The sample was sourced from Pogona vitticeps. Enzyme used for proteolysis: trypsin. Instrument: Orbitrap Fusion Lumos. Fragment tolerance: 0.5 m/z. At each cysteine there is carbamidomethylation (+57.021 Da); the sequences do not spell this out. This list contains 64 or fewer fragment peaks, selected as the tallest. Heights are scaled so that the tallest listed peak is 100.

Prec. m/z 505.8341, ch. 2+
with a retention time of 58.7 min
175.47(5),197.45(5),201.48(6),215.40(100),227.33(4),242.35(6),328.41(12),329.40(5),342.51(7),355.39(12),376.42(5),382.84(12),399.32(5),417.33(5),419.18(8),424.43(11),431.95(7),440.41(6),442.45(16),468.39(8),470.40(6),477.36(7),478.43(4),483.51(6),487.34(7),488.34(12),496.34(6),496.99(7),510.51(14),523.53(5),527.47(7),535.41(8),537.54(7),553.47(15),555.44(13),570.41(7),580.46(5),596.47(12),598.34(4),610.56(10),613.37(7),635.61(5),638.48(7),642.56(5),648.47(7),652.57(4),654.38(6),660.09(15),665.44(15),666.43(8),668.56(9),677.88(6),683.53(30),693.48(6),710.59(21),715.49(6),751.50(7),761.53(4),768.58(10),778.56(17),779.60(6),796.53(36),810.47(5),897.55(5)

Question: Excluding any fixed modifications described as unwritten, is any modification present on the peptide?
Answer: No reportable modification.

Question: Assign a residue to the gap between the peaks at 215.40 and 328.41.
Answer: Subtraction gives 113.01, which matches the residue mass of leucine or isoleucine (L/I) (113.08).

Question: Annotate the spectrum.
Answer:
215.40  y2
328.41  y3
897.55  y8
442.45  b4
555.44  b5
683.53  b6
796.53  b7
424.43  b4-H2O
537.54  b5-H2O
778.56  b7-H2O
665.44  b6-H2O or y6-NH3

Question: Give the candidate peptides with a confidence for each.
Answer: LSKIIQLPV
Match confidence: very high, 99%

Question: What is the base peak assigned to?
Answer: The ion observed at m/z 215.40 is y2. It represents the last 2 residues (PV), charge 1+.

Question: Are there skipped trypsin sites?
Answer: 1 missed, following K3.